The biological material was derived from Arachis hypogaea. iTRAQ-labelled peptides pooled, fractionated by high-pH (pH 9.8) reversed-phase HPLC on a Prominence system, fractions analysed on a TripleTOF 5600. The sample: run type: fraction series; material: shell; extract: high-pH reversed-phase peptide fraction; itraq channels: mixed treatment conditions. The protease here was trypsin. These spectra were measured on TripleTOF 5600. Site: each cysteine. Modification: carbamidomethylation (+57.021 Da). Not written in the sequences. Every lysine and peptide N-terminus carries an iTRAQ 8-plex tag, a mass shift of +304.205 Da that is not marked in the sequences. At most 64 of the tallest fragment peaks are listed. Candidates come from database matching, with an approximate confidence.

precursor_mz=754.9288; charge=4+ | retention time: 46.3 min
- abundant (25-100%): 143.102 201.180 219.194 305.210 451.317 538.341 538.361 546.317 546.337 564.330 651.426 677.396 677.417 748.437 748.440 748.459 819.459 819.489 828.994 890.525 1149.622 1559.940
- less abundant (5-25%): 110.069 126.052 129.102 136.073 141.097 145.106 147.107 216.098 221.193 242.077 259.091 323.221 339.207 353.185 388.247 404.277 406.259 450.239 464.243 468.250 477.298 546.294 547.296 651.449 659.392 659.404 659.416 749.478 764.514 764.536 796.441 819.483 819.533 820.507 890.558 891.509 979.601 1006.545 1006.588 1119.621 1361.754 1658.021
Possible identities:
1. TASLAAANSGVLPPPTATLSQLISK: very strong, 99%
Explained intensity: 44%; Cleavages seen: 14 of 24; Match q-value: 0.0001; Observed mass: 3015.686 Da
Peak annotations: 451.317 is y1, 538.341 is y2, 651.426 is y3, 764.514 is y4, 979.601 is y6, 1559.940 is y12, 828.994 is y13++, 406.259 is b1, 477.298 is b2, 564.330 is b3, 677.417 is b4, 748.459 is b5, 819.489 is b6, 890.525 is b7, 546.317 is b3-H2O, 659.404 is b4-H2O, 216.098 is internal SQ, 305.210 is cleaved tag